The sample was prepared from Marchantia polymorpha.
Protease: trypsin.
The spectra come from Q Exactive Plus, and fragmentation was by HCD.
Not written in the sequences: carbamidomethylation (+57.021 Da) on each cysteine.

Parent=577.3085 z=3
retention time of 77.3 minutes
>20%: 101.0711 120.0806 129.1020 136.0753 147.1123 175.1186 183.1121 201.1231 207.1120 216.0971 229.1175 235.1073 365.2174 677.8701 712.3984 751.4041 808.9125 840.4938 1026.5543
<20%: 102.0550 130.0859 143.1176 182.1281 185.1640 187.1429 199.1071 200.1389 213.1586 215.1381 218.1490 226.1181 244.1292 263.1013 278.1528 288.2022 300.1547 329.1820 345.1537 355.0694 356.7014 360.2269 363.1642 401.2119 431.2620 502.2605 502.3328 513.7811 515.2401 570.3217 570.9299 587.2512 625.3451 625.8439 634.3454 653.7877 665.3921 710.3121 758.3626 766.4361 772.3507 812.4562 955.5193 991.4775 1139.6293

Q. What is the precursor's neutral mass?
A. 1728.904 Da. Working: subtract the proton mass 1.00728 from the m/z, then multiply by 3.

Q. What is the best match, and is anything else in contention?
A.
* LDFSQIADKPLTPER (99%)

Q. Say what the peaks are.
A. imm F 120.0806 | y6 712.3984 | y13(2+) 751.4041 | imm Q 101.0711 | y14(2+) 808.9125 | b2 229.1175 | FS-CO internal 207.1120 | a2 201.1231 | y1 175.1186 | y12(2+) 677.8701 | y9 1026.5543 | SQ internal 216.0971 | FS internal 235.1073 | y7 840.4938 | y10(2+) 570.3217 | y3 401.2119 | imm E 102.0550 | FSQ internal 363.1642 | DF internal 263.1013 | y4 502.2605 | y11-NH3(2+) 625.8439 | y8 955.5193 | IAD internal 300.1547 | y10 1139.6293 | y11-H2O(2+) 625.3451 | y9(2+) 513.7811 | y11(2+) 634.3454 | TP internal 199.1071 | y6(2+) 356.7014 | b7-NH3 758.3626 | DK internal 244.1292 | SQI internal 329.1820 | LT internal 215.1381 | LT-CO internal 187.1429 | FSQ-H2O internal 345.1537

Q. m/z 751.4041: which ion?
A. mz=751.4041; ion=y13(2+); description=the last 13 residues (FSQIADKPLTPER), charge 2+

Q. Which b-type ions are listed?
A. b2.

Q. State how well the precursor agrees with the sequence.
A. Error in ppm: -0.6 (calculated m/z 577.3088).

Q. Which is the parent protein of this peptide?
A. C2 domain-containing protein (Mp_1g00850, A0AAF6AK36), residues 361 to 375 (not unique: other genes encoding it, 1).